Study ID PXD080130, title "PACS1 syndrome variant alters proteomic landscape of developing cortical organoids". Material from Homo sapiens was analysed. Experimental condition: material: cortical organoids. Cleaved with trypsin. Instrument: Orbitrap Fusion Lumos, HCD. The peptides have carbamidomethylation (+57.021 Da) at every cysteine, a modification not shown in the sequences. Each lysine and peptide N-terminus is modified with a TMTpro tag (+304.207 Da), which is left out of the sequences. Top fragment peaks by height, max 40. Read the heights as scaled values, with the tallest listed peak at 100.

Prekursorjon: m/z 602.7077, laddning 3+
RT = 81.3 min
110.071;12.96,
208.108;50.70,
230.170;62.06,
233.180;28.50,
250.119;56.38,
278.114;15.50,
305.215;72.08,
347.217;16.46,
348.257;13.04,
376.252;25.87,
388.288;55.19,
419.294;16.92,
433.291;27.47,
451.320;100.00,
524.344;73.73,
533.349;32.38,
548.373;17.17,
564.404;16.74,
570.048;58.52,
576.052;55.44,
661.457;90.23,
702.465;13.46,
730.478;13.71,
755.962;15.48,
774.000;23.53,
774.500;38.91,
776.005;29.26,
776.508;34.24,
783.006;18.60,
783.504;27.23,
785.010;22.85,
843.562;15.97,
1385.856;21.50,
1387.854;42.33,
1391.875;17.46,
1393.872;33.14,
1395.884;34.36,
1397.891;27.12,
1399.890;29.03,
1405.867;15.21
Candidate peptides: {"AGKLS(ph)PLK": "99%"}
Calculated mass: 1805.0998 Da; Precursor mass error: +0.8 ppm; Matched intensity: 37%; Cleavages seen: 5 of 7
Assigned peaks:
451.320	y1
564.404	y2
661.457	y3
376.252	b1
433.291	b3++
730.478	y4-H3PO4
843.562	y5-H3PO4
524.344	b5-H3PO4++
348.257	a1
570.048	prec-H3PO4+++
305.215	tag ion